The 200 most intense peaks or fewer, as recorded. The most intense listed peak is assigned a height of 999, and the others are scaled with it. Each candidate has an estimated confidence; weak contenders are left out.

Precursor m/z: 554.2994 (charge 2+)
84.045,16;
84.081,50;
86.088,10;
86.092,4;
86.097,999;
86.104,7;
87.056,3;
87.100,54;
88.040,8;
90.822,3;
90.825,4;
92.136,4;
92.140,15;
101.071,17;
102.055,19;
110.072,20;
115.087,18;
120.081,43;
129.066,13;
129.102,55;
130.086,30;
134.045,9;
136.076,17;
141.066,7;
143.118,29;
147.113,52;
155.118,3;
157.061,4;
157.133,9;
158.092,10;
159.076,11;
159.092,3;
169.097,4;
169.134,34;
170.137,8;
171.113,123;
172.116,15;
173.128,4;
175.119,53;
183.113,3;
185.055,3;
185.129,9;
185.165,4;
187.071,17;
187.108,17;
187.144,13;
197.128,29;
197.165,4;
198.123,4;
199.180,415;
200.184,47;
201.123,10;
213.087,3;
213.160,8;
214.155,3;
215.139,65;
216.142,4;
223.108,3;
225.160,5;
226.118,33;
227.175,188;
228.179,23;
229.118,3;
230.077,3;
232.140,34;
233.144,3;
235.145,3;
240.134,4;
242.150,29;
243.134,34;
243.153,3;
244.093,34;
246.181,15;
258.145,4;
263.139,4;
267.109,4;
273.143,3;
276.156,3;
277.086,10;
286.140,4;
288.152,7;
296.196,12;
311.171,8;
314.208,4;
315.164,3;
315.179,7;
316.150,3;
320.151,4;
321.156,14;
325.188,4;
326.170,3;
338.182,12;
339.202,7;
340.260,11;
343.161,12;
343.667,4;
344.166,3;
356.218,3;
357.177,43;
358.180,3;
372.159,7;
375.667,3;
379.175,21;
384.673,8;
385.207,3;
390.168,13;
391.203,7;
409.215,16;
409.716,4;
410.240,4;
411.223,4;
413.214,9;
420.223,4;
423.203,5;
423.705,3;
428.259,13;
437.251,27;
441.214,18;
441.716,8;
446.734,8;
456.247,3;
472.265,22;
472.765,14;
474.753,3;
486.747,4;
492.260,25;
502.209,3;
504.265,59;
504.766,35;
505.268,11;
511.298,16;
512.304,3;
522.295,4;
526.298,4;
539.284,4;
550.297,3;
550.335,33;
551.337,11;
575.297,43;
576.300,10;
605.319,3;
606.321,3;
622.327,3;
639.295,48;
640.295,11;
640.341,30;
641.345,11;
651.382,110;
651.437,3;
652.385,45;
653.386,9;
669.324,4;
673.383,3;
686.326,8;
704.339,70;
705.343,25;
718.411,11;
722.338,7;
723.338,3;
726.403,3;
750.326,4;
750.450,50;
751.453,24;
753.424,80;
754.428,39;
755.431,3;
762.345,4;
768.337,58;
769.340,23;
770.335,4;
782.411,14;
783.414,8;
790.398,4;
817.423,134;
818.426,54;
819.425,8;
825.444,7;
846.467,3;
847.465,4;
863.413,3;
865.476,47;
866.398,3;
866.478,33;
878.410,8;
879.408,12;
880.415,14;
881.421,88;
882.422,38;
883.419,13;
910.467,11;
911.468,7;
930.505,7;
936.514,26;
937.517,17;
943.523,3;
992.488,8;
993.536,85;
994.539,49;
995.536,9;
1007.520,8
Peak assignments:
- E-H2O immonium, 84.05
- L/I immonium, 86.10
- L/I immonium M+1, 87.10
- E immonium, 102.06
- y1-NH3, 158.09
- y1, 175.12
- a2, 199.18
- a2 M+1, 200.18
- int. LE-CO, 215.14
- int. LE-CO M+1, 216.14
- b2, 227.18
- b2 M+1, 228.18
- y2, 232.14
- y2 M+1, 233.14
- int. LE, 243.13
- int. EM(+15.99), 277.09
- y5-CH4SO^2, 288.15
- y3-CH4SO, 315.18
- y5^2, 320.15
- b3, 340.26
- int. ILE, 356.22
- int. LEM(+15.99)-H2O, 372.16
- y6-H2O^2, 375.67
- y3, 379.18
- y6^2, 384.67
- int. LEM(+15.99), 390.17
- y7-CH4SO^2, 409.22
- y7-CH4SO^2 M+1, 409.72
- y4-CH4SO, 428.26
- y7^2, 441.21
- y7^2 M+1, 441.72
- y4, 492.26
- y5-CH4SO, 575.30
- y5-CH4SO M+1, 576.30
- y5, 639.30
- y5 M+1, 640.30
- y6-CH4SO, 704.34
- y6-CH4SO M+1, 705.34
- y6-H2O, 750.33
- y6, 768.34
- y6 M+1, 769.34
- y7-CH4SO, 817.42
- y7-CH4SO M+1, 818.43
- y7-CH4SO M+2, 819.43
- y7-H2O, 863.41
- y7, 881.42
- y7 M+1, 882.42
- y7 M+2, 883.42
- y8-CH4SO, 930.51
Leading candidate: LILEM(+15.99)IM(+15.99)GR
Posterior probability: 99%
Chemical formula: C47H86N12O14S2
Calculated monoisotopic mass: 1106.5828 Da
Error: +1.3 ppm
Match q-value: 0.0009
Protein match: Peptidase M16 domain protein (Cthe_0985, A3DE38)
Neutral mass: 1106.584 Da
Order not shown by the fragments: none

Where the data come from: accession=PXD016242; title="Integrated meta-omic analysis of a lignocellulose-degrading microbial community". Sample details: organism: SEM1b microbial consortium (Ruminiclostridium thermocellum, Coprothermobacter proteolyticus, Methanothermobacter thermautotrophicus and others); material: cells from culture; medium: spruce cellulose medium; time: 23 h. Enzyme: trypsin. The instrument was Q Exactive, and the fragmentation method was HCD.